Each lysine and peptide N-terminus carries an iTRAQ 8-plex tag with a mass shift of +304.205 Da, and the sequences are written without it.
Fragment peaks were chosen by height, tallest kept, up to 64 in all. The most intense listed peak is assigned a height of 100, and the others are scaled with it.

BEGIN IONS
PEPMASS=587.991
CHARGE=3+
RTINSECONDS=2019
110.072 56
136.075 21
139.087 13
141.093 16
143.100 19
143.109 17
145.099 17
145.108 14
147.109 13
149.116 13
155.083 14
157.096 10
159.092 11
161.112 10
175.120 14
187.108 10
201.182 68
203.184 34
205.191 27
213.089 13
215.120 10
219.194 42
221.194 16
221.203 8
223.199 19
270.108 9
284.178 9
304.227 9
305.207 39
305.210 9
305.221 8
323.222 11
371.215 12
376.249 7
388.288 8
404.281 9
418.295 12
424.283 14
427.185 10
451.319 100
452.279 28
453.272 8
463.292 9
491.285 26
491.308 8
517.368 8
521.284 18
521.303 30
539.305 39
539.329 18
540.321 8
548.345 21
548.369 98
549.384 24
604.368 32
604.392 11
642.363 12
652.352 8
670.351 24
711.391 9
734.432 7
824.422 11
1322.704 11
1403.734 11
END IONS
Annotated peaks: imm. H = 110.072; imm. Y = 136.075; imm. W = 159.092; cleaved tag = 305.207; b3²⁺ = 371.215; a1 = 463.292; b1 = 491.285; b2 = 604.368; y3 = 711.391
Matches: {"WLHFYEMK": 0.95}
PTMs: only the fixed ones
Chemical formula: C71[13C]14H124N18[15N]2O18S
Theoretical neutral mass: 1760.9534 Da
Share of listed intensity explained: 17%
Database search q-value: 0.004
Species: Felis catus
Neutral mass: 1760.951 Da

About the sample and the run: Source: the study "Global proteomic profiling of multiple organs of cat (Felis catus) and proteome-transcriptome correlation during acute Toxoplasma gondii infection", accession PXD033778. Species: Felis catus. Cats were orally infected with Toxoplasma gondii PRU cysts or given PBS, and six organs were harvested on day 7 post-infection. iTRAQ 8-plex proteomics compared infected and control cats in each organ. The sample: time: 7 days post-infection. Protease for the digest: trypsin. Mass spectrometer used: TripleTOF 5600.